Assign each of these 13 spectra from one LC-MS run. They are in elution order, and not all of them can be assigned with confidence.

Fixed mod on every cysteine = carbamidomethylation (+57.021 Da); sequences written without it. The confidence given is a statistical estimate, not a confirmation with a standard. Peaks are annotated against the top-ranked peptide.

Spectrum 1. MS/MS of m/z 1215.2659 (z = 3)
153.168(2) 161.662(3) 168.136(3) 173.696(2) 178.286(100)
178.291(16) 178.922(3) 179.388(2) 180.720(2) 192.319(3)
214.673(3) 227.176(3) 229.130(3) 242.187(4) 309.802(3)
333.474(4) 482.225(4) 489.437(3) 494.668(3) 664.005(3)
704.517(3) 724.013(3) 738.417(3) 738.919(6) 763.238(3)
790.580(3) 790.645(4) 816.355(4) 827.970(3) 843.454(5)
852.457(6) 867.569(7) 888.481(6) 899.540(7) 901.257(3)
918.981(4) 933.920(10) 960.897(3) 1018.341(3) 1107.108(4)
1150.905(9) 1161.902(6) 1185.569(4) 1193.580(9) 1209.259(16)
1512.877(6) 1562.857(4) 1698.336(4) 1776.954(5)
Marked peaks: {"y4+": 482.225, "y18++": 933.920, "b2+": 227.176, "b14++": 738.417, "b16++": 888.481, "b14++ M+1": 738.919}
Putative peptide: IIAVGHQHHLNVVGWNPGPALSISMGDM[Oxidation]PDDGYK selected as M+2
How sure: 0.25
Close rivals: IIAVGHQHHLNVVGWNPGPALSISM[Oxidation]GDMPDDGYK selected as M+2, probability 0.25; IIAVGHQHHLNVVGWNP[Oxidation]GPALSISMGDMPDDGYK selected as M+2, probability 0.05
The fragments leave the site open.

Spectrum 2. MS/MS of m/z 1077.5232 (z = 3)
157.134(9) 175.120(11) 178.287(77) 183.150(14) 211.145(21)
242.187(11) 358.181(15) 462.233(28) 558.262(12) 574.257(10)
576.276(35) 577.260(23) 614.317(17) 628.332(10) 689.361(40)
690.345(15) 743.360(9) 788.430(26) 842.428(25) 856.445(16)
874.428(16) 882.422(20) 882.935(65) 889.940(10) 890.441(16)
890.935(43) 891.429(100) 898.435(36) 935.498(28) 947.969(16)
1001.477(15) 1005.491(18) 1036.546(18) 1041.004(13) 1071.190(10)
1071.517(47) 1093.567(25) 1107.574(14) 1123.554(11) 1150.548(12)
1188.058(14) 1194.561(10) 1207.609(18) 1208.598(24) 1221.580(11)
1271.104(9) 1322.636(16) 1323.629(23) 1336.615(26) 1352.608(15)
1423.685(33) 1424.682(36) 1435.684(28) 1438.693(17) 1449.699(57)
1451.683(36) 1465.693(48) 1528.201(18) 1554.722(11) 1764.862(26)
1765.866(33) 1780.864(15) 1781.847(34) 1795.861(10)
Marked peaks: {"y1+": 175.120, "y4+": 462.233, "y5+": 576.276, "y6+": 689.361, "y7+": 788.430, "y8+": 935.498, "y9+": 1036.546, "y10+": 1093.567, "y11+": 1207.609, "y12+": 1322.636, "y13+": 1423.685, "y14+": 1554.722, "y16+": 1795.861, "y16++": 898.435, "y26+++": 1001.477, "b5+": 614.317, "b6+": 743.360, "b7+": 842.428, "b8+": 1005.491, "b12+": 1435.684, "y5-H2O+": 558.262, "prec-H2O+++": 1071.517, "y12+ M+1": 1323.629, "y13+ M+1": 1424.682}
Putative peptide: DIKEQEVYMGEIQLMTDNGTFVINGTER
How sure: 0.75

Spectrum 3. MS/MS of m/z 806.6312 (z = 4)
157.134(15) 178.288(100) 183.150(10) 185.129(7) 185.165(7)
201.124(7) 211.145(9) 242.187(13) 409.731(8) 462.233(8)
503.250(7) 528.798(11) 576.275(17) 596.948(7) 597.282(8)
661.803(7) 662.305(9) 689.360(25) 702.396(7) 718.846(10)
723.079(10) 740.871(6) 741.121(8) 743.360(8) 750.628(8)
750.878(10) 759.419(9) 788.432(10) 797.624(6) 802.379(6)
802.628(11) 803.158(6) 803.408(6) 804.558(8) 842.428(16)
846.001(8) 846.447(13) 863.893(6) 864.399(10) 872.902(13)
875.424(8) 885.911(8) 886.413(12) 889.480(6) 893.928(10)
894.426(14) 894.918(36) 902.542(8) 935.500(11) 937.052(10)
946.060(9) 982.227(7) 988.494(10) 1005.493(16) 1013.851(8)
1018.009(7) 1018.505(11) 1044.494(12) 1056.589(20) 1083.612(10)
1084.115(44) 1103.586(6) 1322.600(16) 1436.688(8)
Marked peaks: {"y4+": 462.233, "y5+": 576.275, "y6+": 689.360, "y7+": 788.432, "y8+": 935.500, "y16++": 894.918, "y19++": 1044.494, "b6+": 743.360, "b7+": 842.428, "b8+": 1005.493, "b8++": 503.250, "b10++": 597.282, "b11+": 1322.600, "b11++": 661.803, "y16-H2O++": 885.911, "a2+": 201.124, "prec-NH3++++": 802.379, "b11++ M+1": 662.305, "prec-NH3++++ M+1": 802.628, "y16-H2O++ M+1": 886.413}
Putative peptide: DIKEQEVYMGEIPLMTDNGTFVINGTER with an aluminium ion in place of three protons (+23.958 Da); the site is not settled
How sure: 0.40

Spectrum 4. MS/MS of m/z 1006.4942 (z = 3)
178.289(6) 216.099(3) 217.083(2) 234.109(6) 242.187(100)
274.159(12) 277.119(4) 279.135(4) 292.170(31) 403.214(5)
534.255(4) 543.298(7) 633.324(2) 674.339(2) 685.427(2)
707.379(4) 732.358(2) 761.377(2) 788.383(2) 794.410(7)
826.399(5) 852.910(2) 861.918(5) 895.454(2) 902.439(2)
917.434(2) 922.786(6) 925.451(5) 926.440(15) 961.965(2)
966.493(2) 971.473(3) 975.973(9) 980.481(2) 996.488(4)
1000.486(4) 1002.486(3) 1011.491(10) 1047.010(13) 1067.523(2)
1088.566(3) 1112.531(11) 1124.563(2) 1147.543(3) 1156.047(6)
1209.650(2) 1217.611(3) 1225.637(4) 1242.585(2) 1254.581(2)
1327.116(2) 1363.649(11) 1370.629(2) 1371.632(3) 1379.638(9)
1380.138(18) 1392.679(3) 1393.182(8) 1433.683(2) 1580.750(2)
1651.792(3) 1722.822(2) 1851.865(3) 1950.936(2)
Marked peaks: -
Putative peptide: unassigned

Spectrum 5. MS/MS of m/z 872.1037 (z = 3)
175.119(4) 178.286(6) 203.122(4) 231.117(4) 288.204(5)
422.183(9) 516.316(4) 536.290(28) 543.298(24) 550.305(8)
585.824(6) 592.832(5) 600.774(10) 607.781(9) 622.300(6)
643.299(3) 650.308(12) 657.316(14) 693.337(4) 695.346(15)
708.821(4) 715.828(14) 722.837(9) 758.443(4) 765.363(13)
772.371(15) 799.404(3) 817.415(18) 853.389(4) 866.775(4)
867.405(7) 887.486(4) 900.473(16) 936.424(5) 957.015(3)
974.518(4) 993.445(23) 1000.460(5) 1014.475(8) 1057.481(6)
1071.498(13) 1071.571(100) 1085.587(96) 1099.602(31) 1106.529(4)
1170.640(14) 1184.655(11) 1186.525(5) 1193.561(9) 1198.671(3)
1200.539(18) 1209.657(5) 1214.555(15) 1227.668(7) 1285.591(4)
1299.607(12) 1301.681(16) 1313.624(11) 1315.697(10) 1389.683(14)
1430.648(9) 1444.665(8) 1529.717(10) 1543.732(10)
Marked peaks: -
Putative peptide: unknown

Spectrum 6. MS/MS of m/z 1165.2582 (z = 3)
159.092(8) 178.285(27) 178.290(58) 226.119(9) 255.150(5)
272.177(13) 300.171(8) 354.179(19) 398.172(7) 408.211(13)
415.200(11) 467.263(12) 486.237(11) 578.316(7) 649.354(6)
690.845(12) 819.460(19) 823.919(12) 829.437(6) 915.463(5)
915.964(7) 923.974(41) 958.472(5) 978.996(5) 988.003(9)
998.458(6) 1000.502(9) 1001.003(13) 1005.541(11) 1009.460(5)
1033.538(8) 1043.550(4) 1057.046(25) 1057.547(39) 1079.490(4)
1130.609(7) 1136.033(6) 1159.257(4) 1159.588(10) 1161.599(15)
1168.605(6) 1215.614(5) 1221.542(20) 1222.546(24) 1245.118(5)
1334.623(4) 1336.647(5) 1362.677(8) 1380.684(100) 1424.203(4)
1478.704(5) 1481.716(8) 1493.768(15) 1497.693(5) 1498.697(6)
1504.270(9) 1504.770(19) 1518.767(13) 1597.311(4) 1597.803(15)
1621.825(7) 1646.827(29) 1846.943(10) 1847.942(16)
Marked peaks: {"y4+": 408.211, "y6+": 578.316, "y7+": 649.354, "y9+": 819.460, "y10+": 1005.541, "y11+": 1168.605, "y13+": 1380.684, "y13++": 690.845, "y14+": 1493.768, "y15+": 1621.825, "y17+": 1846.943, "y17++": 923.974, "y18++": 988.003, "y27++": 1504.270, "y29++": 1597.311, "b2+": 300.171, "b3+": 415.200, "b4+": 486.237, "b8+": 958.472, "b10+": 1215.614, "b11+": 1362.677, "b13+": 1518.767, "b14+": 1646.827, "b14++": 823.919, "b17++": 1000.502, "b18++": 1057.046, "y17-NH3++": 915.463, "y18-H2O++": 978.996, "a2+": 272.177, "prec-NH3+++": 1159.257, "internal-QP": 226.119, "internal-QPQ": 354.179, "internal-PQQL": 467.263, "imm W": 159.092, "y17-NH3++ M+1": 915.964, "b17++ M+1": 1001.003, "b18++ M+1": 1057.547, "prec-NH3+++ M+1": 1159.588, "y27++ M+1": 1504.770, "y29++ M+1": 1597.803, "y17+ M+1": 1847.942}
Putative peptide: WLDAPFIDKEFGVQPQQLPDYWGLAGISSSK selected as M+1
How sure: 0.90
Order not shown by the fragments: W1-L2, P5-D8, K9-E10, G12-V13, P15-Q16, P19-D20, G23-L24, G26-I27, S28-K31

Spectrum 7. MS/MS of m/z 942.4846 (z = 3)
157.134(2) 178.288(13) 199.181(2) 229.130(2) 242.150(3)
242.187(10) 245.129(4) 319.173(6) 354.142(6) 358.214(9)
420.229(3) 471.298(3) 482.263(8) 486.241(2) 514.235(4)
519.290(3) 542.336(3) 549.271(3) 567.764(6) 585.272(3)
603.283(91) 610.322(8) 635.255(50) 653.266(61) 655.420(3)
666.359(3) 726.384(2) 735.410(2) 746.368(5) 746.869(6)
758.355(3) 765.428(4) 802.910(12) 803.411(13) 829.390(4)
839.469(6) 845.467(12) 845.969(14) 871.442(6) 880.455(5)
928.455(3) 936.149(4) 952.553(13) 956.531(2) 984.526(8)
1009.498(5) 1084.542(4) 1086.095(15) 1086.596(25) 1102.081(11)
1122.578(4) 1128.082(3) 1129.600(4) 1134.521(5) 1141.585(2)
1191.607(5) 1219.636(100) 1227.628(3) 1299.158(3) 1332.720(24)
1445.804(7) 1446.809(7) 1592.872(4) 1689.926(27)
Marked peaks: {"y6+": 758.355, "y7+": 829.390, "y8+": 928.455, "y19++": 1084.542, "y21++": 1191.607, "b3+": 242.150, "b12+": 1227.628}
Putative peptide: LGAMATINQVIDQETAQLVAE[Methyl]E[Methyl]MGHK
How sure: 0.35

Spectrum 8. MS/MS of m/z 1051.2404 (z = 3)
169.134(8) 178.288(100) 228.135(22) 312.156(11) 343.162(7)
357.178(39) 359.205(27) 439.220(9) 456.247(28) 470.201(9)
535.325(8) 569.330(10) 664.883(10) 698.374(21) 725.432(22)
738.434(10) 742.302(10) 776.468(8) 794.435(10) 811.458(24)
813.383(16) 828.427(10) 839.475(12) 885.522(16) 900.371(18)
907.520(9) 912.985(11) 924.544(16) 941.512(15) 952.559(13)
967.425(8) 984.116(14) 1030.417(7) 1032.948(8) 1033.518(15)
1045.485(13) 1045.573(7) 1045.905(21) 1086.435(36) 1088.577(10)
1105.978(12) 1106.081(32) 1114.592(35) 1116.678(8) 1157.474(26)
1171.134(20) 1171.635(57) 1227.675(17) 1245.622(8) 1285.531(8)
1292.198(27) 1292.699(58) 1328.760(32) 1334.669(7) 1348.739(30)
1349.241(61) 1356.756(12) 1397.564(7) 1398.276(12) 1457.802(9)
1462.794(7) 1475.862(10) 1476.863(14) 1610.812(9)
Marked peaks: {"y4+": 535.325, "y6+": 776.468, "y9+": 1116.678, "y11+": 1328.760, "y11++": 664.883, "y12+": 1457.802, "y18++": 1114.592, "y19++": 1171.134, "y20++": 1227.675, "y21++": 1292.198, "y22++": 1348.739, "y23++": 1398.276, "y24++": 1462.794, "b2+": 228.135, "b3+": 357.178, "b4+": 456.247, "b5+": 569.330, "b6+": 698.374, "b7+": 811.458, "b8+": 924.544, "y18-NH3++": 1106.081, "b4-NH3+": 439.220, "b7-NH3+": 794.435, "b8-NH3+": 907.520, "prec-NH3+++": 1045.573, "internal-NEV": 343.162, "prec-NH3+++ M+1": 1045.905, "y21++ M+1": 1292.699, "y22++ M+1": 1349.241}
Putative peptide: LNEVIELLQPAW[Dioxidation]QKEPDLNLLQFLQK
How sure: 0.35

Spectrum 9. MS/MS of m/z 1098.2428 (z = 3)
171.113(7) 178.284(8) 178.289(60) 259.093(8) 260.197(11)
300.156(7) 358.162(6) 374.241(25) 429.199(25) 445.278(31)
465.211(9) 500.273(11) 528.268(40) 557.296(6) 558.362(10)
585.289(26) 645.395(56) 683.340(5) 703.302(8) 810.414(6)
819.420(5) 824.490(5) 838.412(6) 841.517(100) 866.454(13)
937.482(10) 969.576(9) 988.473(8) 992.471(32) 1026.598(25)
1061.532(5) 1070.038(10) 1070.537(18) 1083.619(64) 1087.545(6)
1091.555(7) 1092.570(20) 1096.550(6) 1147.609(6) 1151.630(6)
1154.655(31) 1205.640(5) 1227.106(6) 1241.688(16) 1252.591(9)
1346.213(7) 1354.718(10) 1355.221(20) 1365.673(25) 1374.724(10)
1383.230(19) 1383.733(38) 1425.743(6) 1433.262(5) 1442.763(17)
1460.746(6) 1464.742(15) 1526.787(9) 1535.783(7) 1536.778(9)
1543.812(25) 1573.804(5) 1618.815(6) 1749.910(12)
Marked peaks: {"y2+": 260.197, "y3+": 374.241, "y4+": 445.278, "y5+": 558.362, "y6+": 645.395, "y8+": 841.517, "y9+": 969.576, "y10+": 1026.598, "y11+": 1083.619, "y12+": 1154.655, "y13+": 1241.688, "y15+": 1442.763, "y16+": 1543.812, "y27++": 1354.718, "y28++": 1383.230, "b2+": 171.113, "b3+": 300.156, "b4+": 429.199, "b5+": 528.268, "b6+": 585.289, "b10+": 992.471, "b12+": 1252.591, "b13+": 1365.673, "b14+": 1464.742, "b15+": 1535.783, "b17+": 1749.910, "y8-NH3+": 824.490, "y15-NH3+": 1425.743, "y16-NH3+": 1526.787, "y27-NH3++": 1346.213, "y28-NH3++": 1374.724, "b16-H2O+": 1618.815, "a5+": 500.273, "a6+": 557.296, "prec-NH3+++": 1092.570, "internal-EE": 259.093, "internal-EEV": 358.162, "y27++ M+1": 1355.221, "y28++ M+1": 1383.733, "b15+ M+1": 1536.778}
Putative peptide: GIEEVGPN[Ammonia-loss]NVPYIVATITSNSAGGQPVSLANLK
How sure: 0.35
Close rivals: GIEEVGPNN[Ammonia-loss]VPYIVATITSNSAGGQPVSLANLK, probability 0.35
The fragments leave the site open.

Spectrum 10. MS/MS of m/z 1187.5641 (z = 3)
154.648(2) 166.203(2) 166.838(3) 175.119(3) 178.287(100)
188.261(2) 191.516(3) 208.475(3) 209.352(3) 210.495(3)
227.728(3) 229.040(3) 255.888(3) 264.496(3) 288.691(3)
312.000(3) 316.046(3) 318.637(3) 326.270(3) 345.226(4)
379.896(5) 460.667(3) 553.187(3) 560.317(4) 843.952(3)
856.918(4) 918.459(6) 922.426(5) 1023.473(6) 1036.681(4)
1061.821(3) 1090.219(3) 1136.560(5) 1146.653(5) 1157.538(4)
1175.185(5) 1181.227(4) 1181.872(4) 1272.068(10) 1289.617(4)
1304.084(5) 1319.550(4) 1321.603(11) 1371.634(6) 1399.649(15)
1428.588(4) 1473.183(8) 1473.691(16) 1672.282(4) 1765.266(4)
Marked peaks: {"y1+": 175.119, "y18++": 1157.538, "y20++": 1272.068, "y21++": 1321.603, "y23++": 1399.649, "y24++": 1473.183, "b9+": 918.459, "prec-H2O+++": 1181.227, "y24++ M+1": 1473.691}
Putative peptide: DIASDLFGVVNDNPDIITNVYRDDEWFM[Oxidation]NR selected as M+1
How sure: 0.55

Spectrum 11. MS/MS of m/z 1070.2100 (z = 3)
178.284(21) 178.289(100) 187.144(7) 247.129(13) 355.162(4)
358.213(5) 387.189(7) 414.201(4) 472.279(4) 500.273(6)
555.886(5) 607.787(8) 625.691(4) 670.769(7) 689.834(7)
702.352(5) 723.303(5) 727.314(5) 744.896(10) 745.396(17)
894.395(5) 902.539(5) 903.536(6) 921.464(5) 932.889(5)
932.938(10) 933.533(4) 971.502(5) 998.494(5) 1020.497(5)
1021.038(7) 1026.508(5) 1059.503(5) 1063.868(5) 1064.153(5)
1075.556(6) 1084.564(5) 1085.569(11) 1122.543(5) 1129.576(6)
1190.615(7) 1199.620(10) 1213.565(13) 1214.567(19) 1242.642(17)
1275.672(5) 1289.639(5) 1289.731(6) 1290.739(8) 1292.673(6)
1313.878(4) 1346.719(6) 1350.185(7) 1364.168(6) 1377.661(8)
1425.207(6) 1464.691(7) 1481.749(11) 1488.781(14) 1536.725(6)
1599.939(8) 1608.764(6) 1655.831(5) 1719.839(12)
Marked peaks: {"y2+": 247.129, "y8+": 902.539, "y13+": 1488.781, "y13++": 744.896, "b5+": 500.273, "b16+": 1719.839, "a5+": 472.279, "prec-H2O+++": 1063.868, "y13++ M+1": 745.396, "y8+ M+1": 903.536}
Putative peptide: LSDIAPTMLSLM[Oxidation]GMEIPQEMTGKPLFIVE selected as M+1
How sure: 0.60

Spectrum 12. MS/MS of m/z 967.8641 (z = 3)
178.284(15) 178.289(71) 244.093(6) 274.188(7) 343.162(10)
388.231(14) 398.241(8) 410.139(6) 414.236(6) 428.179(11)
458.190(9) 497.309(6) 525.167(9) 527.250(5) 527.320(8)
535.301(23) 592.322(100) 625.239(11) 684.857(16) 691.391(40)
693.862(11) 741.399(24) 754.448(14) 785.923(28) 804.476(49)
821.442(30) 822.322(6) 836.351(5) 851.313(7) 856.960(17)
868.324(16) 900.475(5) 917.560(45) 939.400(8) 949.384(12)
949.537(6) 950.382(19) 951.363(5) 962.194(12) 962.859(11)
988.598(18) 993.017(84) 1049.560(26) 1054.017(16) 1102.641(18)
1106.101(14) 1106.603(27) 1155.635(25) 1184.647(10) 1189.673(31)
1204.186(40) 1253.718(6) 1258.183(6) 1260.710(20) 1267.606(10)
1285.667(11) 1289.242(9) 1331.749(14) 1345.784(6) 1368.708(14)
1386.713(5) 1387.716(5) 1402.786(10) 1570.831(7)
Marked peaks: -
Putative peptide: none found

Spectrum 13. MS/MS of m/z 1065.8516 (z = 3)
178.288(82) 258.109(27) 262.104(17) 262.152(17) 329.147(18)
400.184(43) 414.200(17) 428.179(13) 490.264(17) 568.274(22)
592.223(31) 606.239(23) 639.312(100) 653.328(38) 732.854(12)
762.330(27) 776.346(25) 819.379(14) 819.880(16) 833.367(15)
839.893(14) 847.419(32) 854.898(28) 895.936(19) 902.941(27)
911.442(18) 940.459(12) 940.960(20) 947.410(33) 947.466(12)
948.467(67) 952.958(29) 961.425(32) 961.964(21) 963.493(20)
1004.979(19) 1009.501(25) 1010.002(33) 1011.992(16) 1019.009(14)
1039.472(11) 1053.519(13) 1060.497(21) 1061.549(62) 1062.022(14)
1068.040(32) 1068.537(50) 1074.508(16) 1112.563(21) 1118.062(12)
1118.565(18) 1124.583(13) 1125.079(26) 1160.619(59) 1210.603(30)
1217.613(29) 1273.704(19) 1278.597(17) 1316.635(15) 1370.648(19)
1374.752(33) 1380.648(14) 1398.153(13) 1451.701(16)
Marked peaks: -
Putative peptide: unassigned

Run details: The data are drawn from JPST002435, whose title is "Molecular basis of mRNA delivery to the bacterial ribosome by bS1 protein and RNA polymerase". Sampled organism(s): Escherichia coli. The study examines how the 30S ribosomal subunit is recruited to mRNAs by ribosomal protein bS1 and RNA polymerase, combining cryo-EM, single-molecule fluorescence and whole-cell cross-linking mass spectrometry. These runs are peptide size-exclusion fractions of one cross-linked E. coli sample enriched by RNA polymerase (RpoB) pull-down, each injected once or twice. Whole-cell cross-linking of E. coli, RpoB pull-down, digestion, peptide size-exclusion chromatography fractionation; LC-MS/MS on Orbitrap Fusion Lumos. The enzyme used for digestion was trypsin. Instrument: Orbitrap Fusion Lumos, HCD.